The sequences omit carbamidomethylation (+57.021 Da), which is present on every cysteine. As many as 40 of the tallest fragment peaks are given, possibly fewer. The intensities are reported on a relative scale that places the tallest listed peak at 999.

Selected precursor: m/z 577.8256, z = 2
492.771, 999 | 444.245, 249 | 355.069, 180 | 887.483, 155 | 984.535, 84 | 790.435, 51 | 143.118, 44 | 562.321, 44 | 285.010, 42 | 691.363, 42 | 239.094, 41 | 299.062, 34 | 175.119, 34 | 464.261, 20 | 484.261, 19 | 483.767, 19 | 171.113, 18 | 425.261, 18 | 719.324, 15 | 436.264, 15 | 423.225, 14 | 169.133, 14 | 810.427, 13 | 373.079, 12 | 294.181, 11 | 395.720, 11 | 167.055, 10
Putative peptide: AVPPVEHHLR (0.99)
Elemental formula: C52H83N17O13
Calculated monoisotopic mass: 1153.6356 Da
Precursor error: +0.9 ppm
Backbone bonds with an ion: 7 of 9
Source protein: Hexosaminidase D (HEXD, Q8WVB3)
Species: Homo sapiens
Order taken from the database: A1-V2, H8-L9
Peaks accounted for: 175.119 [y1 +R] | 425.261 [y3 +HL] | 562.321 [y4 +H] | 691.363 [y5 +E] | 790.435 [y6 +V] | 395.720 [y6++] | 887.483 [y7 +P] | 444.245 [y7++] | 984.535 [y8 +P] | 492.771 [y8++] | 171.113 [b2 +AV] | 483.767 [y8-H2O++] | 484.261 [y8-NH3++] | 143.118 [a2] | 294.181 [int VPP] | 423.225 [int PPVE]

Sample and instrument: This one is from Homo sapiens. Fragmented using HCD.